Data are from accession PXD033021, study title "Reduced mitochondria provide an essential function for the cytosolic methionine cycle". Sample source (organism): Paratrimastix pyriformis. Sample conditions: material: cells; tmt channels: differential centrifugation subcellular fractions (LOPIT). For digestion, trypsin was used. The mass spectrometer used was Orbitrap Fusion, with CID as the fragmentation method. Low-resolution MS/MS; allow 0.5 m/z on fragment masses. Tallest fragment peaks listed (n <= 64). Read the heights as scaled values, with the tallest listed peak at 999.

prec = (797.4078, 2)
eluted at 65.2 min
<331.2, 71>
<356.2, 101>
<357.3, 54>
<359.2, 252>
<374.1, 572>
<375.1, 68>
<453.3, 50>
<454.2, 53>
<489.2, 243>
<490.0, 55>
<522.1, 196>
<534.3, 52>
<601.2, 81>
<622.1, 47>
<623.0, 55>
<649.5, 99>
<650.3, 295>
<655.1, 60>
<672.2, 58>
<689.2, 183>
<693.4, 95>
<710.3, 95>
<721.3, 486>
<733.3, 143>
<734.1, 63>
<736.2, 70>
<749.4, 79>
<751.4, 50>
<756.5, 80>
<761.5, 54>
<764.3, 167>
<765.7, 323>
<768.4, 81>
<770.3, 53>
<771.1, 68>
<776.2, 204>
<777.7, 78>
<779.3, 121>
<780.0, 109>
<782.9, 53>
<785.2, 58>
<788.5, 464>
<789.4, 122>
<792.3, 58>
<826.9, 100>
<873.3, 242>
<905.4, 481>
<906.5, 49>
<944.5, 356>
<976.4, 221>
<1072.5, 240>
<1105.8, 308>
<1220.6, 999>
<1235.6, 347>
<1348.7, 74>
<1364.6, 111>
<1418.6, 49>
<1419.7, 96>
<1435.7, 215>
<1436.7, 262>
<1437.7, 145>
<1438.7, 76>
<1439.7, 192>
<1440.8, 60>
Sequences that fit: {"[+229.1629]-EYQAALAEDQAR": "99%"}
Modifications: a TMT 6/10/11-plex tag on the N-terminus; Elemental formula: C65[13C]4H109N18[15N]O24; Monoisotopic mass: 1592.7997 Da; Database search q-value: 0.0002; Protein: FAS-associated factor 2 (PAPYR_3303, A0ABQ8UQT1); Protein positions: 175-186; Protein's organism: Paratrimastix pyriformis; Order taken from the database: none
What each peak is: 1220.6: b9 | 374.1: y3 | 721.3: b4 | 905.4: b6 | 788.5: parent-H2O^2 | 944.5: y9 | 1235.6: y11 | 1105.8: b8 | 650.3: b3 | 359.2: b1 | 489.2: y4 | 873.3: y8 | 1072.5: y10 | 976.4: b7 | 522.1: b2 | 689.2: y6 | 764.3: a5 | 356.2: y3-H2O | 1419.7: b11 | 693.4: a4 | 601.2: y5-NH3 | 1348.7: b10 | 331.2: a1 | 375.1: y3+i | 672.2: y6-NH3 | 792.3: b5 | 785.2: y7-NH3 | 906.5: b6+i